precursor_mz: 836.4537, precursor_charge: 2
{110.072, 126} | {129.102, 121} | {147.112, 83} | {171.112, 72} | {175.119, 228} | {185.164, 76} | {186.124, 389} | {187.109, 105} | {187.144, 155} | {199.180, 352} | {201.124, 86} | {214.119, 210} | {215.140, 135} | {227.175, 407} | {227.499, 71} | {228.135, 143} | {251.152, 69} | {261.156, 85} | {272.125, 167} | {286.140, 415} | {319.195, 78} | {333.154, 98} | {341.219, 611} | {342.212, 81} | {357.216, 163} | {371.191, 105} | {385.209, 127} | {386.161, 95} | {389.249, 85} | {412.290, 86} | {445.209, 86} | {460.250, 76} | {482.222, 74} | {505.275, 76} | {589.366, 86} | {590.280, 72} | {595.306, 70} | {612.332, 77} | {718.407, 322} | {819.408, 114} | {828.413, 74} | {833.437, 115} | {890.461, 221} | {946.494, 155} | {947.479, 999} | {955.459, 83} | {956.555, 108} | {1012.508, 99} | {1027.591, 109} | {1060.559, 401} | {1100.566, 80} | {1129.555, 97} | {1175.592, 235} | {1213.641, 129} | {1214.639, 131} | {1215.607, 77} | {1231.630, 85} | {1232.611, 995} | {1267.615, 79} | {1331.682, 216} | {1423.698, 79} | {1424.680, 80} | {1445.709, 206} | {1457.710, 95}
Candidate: ILNVGDIGGN(+0.98)ETVTLR (confidence 99%)
Modifications: deamidation on N10
Elemental formula: C71H122N20O26
Monoisotopic mass: 1670.8839 Da
Matched intensity: 68%
Cleavages seen: 12 of 15
Source protein: Protein-glutamine gamma-glutamyltransferase K (TGM1, F1MBB7)
Residues: 769-784
Taxon: Bos taurus
Observed mass: 1670.893 Da
Residues whose order the peaks leave open: T12-V13, T14-L15
Peaks accounted for: y1+ at 175.119, y3+ at 389.249, y5+ at 589.366, y6+ at 718.407, y7+ at 833.437, y8+ at 890.461, y9+ at 947.479, y10+ at 1060.559, y11+ at 1175.592, y12+ at 1232.611, y13+ at 1331.682, y14+ at 1445.709, b2+ at 227.175, b3+ at 341.219, b6+ at 612.332, b6-NH3+ at 595.306, a2+ at 199.180, IG internal at 171.112, NV-CO internal at 186.124, TL-CO internal at 187.144, TV internal at 201.124, NV internal at 214.119, TL internal at 215.140, LN internal at 228.135, VGD internal at 272.125, GDI internal at 286.140, VGDI internal at 385.209

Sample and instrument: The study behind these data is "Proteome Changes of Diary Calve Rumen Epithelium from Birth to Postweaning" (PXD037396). The sample was prepared from Bos taurus. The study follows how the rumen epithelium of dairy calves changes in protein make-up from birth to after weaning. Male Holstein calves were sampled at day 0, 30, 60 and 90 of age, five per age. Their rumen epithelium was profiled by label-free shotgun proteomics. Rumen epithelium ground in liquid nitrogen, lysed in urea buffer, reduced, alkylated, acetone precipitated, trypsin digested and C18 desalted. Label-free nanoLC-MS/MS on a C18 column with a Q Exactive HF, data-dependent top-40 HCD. The protein sample was treated with trypsin for digestion. Note that the data were acquired on Q Exactive HF with HCD fragmentation.